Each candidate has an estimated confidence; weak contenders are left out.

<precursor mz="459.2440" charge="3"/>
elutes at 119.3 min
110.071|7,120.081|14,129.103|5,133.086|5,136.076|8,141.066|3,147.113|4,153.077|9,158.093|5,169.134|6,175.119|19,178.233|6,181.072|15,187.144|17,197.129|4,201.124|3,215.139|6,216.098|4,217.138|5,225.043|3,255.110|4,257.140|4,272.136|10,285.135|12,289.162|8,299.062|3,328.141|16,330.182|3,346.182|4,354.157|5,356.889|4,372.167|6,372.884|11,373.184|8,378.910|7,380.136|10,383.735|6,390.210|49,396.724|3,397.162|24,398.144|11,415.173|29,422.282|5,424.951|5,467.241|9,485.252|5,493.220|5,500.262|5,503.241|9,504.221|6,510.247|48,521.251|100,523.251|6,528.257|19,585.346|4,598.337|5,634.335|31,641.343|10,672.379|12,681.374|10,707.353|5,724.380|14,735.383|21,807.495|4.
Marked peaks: 175.119 = y1 +R, 289.162 = y2 +N, 390.210 = y3 +T, 521.251 = y4 +M, 634.335 = y5 +I, 735.383 = y6 +T, 181.072 = b1 +[+43.0058]-H, 328.141 = b2 +F, 415.173 = b3 +S, 528.257 = b4 +L, 641.343 = b5 +L, 158.093 = y1-NH3, 272.136 = y2-NH3, 373.184 = y3-NH3, 503.241 = y4-H2O, 504.221 = y4-NH3, 397.162 = b3-H2O, 510.247 = b4-H2O, 724.380 = b6-H2O, 153.077 = a1, 500.262 = a4, 187.144 = internal LT-CO, 197.129 = internal LT-H2O, 201.124 = internal SL, 215.139 = internal LT, 216.098 = internal TN, 346.182 = internal TIM, 110.071 = immonium H, 120.081 = immonium F
Match: [+43.0058]-HFSLLTIMTNR (confidence 0.90)
Modified residues: carbamylation on the N-terminus
Molecular formula: C60H98N18O17S
Calculated monoisotopic mass: 1374.7078 Da
Precursor mass error: +1.7 ppm
Bond coverage: 10 of 10
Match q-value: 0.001
Protein match: Vitamin D-binding protein (GC, Q3MHN5)
Position in protein: 208-218
Taxon: Bos taurus
Measured neutral mass: 1374.710 Da
Order taken from the database: none

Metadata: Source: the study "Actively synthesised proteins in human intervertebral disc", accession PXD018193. Species of origin: Homo sapiens. The study examines newly synthesised proteins in human intervertebral disc tissue to compare young (scoliosis surgery) and aged degenerated discs. Nucleus pulposus and annulus fibrosus explants were cultured ex vivo with heavy arginine and lysine so that only newly made proteins carry the label. Recorded for this sample: material: nucleus pulposus; clinical group: adolescent idiopathic scoliosis (young, non-degenerated); treatment: ex vivo explant culture with heavy arginine and lysine in hypoxia (1% oxygen); time: 7 days; medium: arginine- and lysine-free alpha-MEM with 10% dialysed FBS, Arg6 and Lys4. Enzyme used for proteolysis: trypsin. The mass spectrometer used was Orbitrap Fusion Lumos, with HCD as the fragmentation method.